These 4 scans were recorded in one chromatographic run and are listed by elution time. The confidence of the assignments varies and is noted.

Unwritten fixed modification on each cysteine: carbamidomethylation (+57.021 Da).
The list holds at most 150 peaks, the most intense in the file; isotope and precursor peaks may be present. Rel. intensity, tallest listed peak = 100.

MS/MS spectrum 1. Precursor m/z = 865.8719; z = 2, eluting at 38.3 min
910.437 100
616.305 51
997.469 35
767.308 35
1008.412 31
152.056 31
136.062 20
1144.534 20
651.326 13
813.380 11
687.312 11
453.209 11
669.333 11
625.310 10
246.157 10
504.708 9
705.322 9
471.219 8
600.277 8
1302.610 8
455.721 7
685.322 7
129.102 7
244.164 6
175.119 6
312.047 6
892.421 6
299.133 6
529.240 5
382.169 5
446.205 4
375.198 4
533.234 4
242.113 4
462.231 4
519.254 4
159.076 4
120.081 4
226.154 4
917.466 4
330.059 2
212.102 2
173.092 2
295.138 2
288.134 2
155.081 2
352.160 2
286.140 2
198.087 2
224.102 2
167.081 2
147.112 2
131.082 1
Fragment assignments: 120.081 Imm-F, 131.082 int. TG-CO, 155.081 b2-H2O, 159.076 int. TG, 173.092 b2, 175.119 y1, 212.102 b3-H2O, 224.102 int. SPG-H2O, 242.113 int. SPG, 246.157 y2, 375.198 y3, 455.721 y10-H3PO4(2+), 462.231 y4, 471.219 b6-H2O, 504.708 y10(2+), 519.254 y5, 616.305 y6, 685.322 y7-H3PO4, 705.322 b8-H2O, 813.380 y9-H3PO4, 910.437 y10-H3PO4, 997.469 y11-H3PO4, 1008.412 y10, 1144.534 y12-H3PO4, 1302.610 y14-H3PO4
Sequence: ATGTGTFSPGAS(+79.97)PGSEAR [99%]
Chemical formula: C68H108N21O30P | Precursor mass error: -0.9 ppm | Share of listed intensity explained: 61% | Bond coverage: 8 of 17 | Protein's organism: Homo sapiens | Measured neutral mass: 1729.729 Da

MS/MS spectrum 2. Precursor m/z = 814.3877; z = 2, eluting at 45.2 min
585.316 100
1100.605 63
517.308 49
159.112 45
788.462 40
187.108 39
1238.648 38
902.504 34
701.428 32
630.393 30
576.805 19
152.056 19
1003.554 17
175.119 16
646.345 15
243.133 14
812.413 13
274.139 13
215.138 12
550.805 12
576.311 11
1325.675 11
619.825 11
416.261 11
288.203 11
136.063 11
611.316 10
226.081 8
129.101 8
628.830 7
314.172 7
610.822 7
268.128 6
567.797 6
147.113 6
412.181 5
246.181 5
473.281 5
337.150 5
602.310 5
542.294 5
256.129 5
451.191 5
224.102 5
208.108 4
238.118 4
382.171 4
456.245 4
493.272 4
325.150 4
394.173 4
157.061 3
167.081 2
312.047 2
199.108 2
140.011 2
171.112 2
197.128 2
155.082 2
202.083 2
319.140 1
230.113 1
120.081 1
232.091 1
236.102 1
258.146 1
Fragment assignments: 159.112 a2, 171.112 int. PT-CO, 175.119 y1, 187.108 b2, 197.128 int. IT-H2O, 199.108 int. PT, 202.083 int. NS, 215.138 int. IT, 230.113 int. TQ, 256.129 b3-H2O, 274.139 b3, 288.203 y2, 416.261 y3, 493.272 y9-H2O(2+), 517.308 y4, 542.294 y10-NH3(2+), 550.805 y10(2+), 585.316 y11-H3PO4(2+), 628.830 y12-H3PO4(2+), 630.393 y5, 701.428 y6, 788.462 y7, 902.504 y8, 1003.554 y9, 1100.605 y10
Sequence: SVSSS(+79.97)PTNSAITQLR [95%]
Chemical formula: C63H111N20O28P | Precursor mass error: -0.4 ppm | Share of listed intensity explained: 65% | Bond coverage: 12 of 14 | Protein's organism: Homo sapiens | Measured neutral mass: 1626.761 Da

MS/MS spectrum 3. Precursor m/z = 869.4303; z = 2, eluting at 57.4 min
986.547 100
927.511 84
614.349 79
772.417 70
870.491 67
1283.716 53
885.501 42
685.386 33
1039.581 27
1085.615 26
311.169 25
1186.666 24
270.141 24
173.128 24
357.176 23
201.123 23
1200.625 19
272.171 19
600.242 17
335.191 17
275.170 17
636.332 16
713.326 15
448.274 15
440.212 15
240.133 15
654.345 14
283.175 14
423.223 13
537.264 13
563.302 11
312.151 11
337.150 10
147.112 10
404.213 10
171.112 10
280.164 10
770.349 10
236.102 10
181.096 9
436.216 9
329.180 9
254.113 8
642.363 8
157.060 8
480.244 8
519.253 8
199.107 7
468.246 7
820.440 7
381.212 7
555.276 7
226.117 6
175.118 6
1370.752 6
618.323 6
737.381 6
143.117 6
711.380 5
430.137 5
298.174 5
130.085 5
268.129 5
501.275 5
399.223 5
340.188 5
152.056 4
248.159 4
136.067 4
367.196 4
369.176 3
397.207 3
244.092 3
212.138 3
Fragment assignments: 130.085 y1-NH3, 147.112 y1, 171.112 int. PT-CO, 173.128 a2, 181.096 int. PT-H2O, 199.107 int. PT, 201.123 b2, 270.141 b3-H3PO4, 275.170 y3, 280.164 int. PTV-H2O, 298.174 int. PTV, 340.188 int. PLE, 357.176 b4-H3PO4, 397.207 int. PLEG, 399.223 int. PTVT, 404.213 y4, 468.246 int. PLEGA, 555.276 b6-H3PO4, 614.349 y6, 642.363 y13(2+), 654.345 b7-H3PO4, 685.386 y7, 772.417 y8, 820.440 prec-H3PO4(2+), 885.501 y9, 986.547 y10, 1085.615 y11, 1186.666 y12, 1283.716 y13, 1370.752 y14
Sequence: SLS(+79.97)SPTVTLSAPLEGAK [60%]; else S(+79.97)LSSPTVTLSAPLEGAK [15%]; else SLSS(+79.97)PTVTLSAPLEGAK [10%]
Protein's organism: Homo sapiens | Measured neutral mass: 1736.846 Da

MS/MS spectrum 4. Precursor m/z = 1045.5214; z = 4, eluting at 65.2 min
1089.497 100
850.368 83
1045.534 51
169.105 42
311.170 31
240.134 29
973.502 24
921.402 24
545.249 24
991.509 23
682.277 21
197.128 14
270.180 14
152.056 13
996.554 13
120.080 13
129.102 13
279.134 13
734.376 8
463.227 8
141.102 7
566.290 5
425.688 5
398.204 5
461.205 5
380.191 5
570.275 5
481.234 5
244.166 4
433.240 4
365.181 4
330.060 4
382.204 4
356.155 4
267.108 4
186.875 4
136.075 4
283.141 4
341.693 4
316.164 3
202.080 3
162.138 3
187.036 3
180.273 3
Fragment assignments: 120.080 Imm-F, 129.102 y1-H2O, 197.128 int. PV, 202.080 int. NS, 240.134 int. APA, 244.166 y2, 270.180 b3, 311.170 int. PVN, 382.204 int. APVN, 398.204 int. PVNS, 425.688 y8(2+), 461.205 y9(2+), 545.249 y11(2+), 682.277 y6, 850.368 y8, 921.402 y9, 991.509 y11-H3PO4, 1089.497 y11
Sequence: GLVM(+15.99)QCSQLLVKPISADQMFVSAPVNSTAPAAPAPSSS(+79.97)PK picked at isotope +1 [35%]; else GLVMQCSQLLVKPISADQM(+15.99)FVSAPVNSTAPAAPAPS(+79.97)SSPK picked at isotope +1 [10%]; else GLVM(+15.99)QCSQLLVKPISADQMFVSAPVNSTAPAAPAPSS(+79.97)SPK picked at isotope +1 [10%]; else GLVM(+15.99)QCSQLLVKPISADQMFVSAPVNSTAPAAPAPS(+79.97)SSPK picked at isotope +1 [5%]
Measured neutral mass: 4178.056 Da (M+1 peak)

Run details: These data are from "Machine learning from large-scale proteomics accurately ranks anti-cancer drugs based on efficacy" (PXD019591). Organism(s): Homo sapiens. Recorded for this sample: material: cancer cell line. The proteins were cleaved with trypsin. Instrument used: Q Exactive Plus.